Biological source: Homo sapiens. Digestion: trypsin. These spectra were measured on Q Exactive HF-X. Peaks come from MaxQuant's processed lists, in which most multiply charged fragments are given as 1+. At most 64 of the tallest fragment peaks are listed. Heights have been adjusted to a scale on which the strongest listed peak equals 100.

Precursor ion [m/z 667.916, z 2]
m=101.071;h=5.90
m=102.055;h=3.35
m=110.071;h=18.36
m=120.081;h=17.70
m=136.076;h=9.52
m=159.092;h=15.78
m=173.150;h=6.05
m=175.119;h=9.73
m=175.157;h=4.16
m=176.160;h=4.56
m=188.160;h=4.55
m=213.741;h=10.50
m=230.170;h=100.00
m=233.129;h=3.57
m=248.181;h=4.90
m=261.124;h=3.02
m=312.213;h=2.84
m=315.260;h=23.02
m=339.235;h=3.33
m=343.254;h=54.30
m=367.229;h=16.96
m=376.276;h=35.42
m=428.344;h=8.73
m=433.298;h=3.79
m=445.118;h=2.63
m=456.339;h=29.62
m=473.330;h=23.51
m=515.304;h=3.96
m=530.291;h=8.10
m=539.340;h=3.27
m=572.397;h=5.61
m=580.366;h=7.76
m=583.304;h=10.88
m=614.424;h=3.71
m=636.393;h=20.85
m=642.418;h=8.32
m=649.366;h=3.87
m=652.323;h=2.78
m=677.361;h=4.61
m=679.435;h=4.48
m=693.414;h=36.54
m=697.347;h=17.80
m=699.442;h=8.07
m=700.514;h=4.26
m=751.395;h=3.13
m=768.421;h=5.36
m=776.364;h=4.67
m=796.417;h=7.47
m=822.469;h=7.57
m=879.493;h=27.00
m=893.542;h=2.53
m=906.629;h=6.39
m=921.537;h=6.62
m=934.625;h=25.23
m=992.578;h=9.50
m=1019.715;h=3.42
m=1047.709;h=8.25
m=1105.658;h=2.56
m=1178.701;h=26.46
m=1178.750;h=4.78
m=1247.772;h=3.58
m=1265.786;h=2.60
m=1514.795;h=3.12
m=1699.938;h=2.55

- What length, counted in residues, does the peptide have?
  Residues: 7.

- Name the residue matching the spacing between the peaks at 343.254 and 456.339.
  The gap is 113.085, which matches leucine or isoleucine (L/I), residue mass 113.084.

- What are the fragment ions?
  {"y1": 376.276, "y2": 539.340, "y3": 636.393, "y4": 693.414, "y5": 879.493, "y6": 992.578, "b1": 343.254, "b2": 456.339, "b3": 642.418, "b4": 699.442, "a1": 315.260, "a2": 428.344, "a3": 614.424, "imm(Y)": 136.076, "imm(W)": 159.092, "whole tag": 230.170}

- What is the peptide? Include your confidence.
  [TMT6plex]-LIWGPYK[TMT6plex]
Confidence in the match: firm

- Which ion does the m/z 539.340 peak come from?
  The peak at m/z 539.340 is the ion y2, which here means the last 2 residues (YK), charge 1+.

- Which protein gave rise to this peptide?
  Protein transport protein Sec31A (SEC31A, O94979), residues 72 to 78.

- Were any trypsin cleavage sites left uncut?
  None.

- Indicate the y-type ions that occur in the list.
  y1, y2, y3, y4, y5 and y6.